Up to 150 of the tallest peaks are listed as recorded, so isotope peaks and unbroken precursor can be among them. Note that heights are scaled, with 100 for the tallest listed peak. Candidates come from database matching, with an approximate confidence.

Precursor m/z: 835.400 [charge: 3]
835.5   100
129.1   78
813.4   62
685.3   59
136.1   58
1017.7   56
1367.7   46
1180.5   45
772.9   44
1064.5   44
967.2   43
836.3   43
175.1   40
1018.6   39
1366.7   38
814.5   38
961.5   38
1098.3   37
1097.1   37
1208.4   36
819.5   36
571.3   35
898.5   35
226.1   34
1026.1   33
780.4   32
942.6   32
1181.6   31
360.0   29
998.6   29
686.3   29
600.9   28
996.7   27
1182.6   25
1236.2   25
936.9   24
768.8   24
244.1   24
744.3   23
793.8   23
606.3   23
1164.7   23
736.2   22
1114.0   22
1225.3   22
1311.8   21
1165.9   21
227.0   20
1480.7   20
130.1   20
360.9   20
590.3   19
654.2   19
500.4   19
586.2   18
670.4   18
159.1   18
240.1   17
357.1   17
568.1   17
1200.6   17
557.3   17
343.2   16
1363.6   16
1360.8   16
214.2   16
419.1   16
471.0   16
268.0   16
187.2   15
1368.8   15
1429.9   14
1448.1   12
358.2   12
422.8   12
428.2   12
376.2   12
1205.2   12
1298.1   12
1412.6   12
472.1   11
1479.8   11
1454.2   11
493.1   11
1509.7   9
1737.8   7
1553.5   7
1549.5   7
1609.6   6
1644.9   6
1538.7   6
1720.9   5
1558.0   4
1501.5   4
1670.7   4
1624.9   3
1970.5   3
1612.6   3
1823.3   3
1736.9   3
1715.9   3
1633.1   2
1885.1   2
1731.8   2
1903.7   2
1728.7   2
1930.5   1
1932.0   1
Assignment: QNC(+31.99)DQFEKLGEYGFQNALIVR 90%
Mods: dioxidation on C3
Elemental formula: C109H166N30O36S
Calculated monoisotopic mass: 2503.1802 Da
Backbone bonds with an ion: 14 of 20
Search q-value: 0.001
Neutral mass: 2503.178 Da
Annotation: 136.1 is imm. Y, 175.1 is y1, 343.2 is y6^2, 360.0 is b3-H2O, 493.1 is b4, 500.4 is y4, 571.3 is y5, 654.2 is b11-NH3^2 or b11-H2O^2, 685.3 is y6, 686.3 is y6+i, 744.3 is b12^2, 772.9 is b13^2, 813.4 is y7, 814.5 is y7+i, 942.6 is y16^2, 967.2 is b16^2, 1017.7 is y9, 1018.6 is y9+i, 1064.5 is y18^2, 1180.5 is y10, 1181.6 is y10+i, 1366.7 is y12, 1479.8 is y13, 1736.9 is y15

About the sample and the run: The sample derives from Xenopus laevis. Digest: trypsin. Spectra were acquired by HCD fragmentation; the instrument was Orbitrap Fusion. Low-resolution MS/MS; allow 0.5 m/z on fragment masses.